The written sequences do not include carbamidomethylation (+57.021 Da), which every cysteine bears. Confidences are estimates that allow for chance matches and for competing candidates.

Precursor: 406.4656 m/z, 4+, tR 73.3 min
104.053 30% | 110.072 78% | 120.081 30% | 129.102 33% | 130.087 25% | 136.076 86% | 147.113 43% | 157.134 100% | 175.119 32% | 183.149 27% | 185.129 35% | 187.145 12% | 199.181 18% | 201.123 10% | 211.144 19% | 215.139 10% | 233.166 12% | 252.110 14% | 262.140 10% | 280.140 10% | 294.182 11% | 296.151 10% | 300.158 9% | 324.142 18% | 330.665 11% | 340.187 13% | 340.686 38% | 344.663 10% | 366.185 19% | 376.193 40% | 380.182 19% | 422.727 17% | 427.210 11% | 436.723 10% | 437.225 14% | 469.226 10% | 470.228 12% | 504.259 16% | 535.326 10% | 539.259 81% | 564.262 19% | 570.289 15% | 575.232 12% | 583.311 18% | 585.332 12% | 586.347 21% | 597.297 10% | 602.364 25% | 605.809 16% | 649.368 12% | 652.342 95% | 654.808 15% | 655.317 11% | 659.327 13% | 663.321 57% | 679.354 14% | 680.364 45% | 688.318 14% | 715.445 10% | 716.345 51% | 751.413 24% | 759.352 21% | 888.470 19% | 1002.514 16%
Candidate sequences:
  IALDAHNHVLYSNR, probability 0.99
Mods: none; Calculated mass: 1621.8325 Da; Precursor mass error: +0.5 ppm; Intensity explained: 48%; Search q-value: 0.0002; From protein: Stress-induced-phosphoprotein 1 (STIP1, A0A8V0X7X7); Protein positions: 38-51; Precursor neutral mass: 1621.833 Da; Order not fixed by the main ion series: I1-A2, S12-N13
Ion assignments: 175.12 -> y1 | 376.19 -> y3 | 539.26 -> y4 | 652.34 -> y5 | 751.41 -> y6 | 888.47 -> y7 | 1002.51 -> y8 | 570.29 -> y9 2+ | 605.81 -> y10 2+ | 663.32 -> y11 2+ | 185.13 -> b2 | 436.72 -> b8 2+ | 597.30 -> y10-NH3 2+ | 654.81 -> y11-NH3 2+ | 157.13 -> a2 | 252.11 -> internal-HN | 300.16 -> internal-ALD | 110.07 -> imm. H | 136.08 -> imm. Y

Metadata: The sample: organism: Gallus gallus; fraction: high-pH fraction 7. The proteins were cleaved with trypsin. Tandem mass spectra were obtained on Q Exactive by means of HCD fragmentation.